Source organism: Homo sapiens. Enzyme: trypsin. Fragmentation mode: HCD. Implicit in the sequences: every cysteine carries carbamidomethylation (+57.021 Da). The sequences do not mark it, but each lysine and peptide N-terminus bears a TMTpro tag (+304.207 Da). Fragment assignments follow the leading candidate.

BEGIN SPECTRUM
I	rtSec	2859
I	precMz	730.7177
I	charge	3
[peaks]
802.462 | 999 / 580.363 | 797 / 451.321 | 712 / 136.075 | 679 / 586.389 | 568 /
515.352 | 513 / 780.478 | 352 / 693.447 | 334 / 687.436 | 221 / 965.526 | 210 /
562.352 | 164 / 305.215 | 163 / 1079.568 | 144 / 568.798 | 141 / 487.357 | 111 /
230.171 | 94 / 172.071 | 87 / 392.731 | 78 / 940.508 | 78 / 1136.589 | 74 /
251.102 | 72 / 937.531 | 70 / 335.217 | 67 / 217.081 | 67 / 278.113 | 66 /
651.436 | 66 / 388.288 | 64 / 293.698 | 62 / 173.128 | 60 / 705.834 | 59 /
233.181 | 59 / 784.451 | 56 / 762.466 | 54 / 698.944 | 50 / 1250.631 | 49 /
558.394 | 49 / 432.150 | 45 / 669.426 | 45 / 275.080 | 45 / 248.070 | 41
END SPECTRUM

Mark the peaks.
802.462,b5
580.363,y2
451.321,y1
136.075,Imm-Y
586.389,b3
515.352,b2
780.478,y4
693.447,y3
687.436,b4
965.526,b6
562.352,y2-18
305.215,tag ion
1079.568,b7
487.357,a2
172.071,int(NG)
940.508,y5
1136.589,b8
937.531,a6
217.081,int(TD)
278.113,int(YN)
784.451,b5-18
762.466,y4-18
1250.631,b9
558.394,a3
669.426,b4-18
275.080,int(NC)
248.070,int(CS)

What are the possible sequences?
PLATDYNGNCSLEK
Estimated probability: 99%
Alternatives: n/a

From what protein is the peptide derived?
NADH dehydrogenase [ubiquinone] 1 alpha subcomplex subunit 10, mitochondrial (NDUFA10, O95299), residues 103 to 116.

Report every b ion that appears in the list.
b2, b3, b4, b5, b6, b7, b8 and b9.

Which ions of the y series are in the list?
y1, y2, y3, y4 and y5.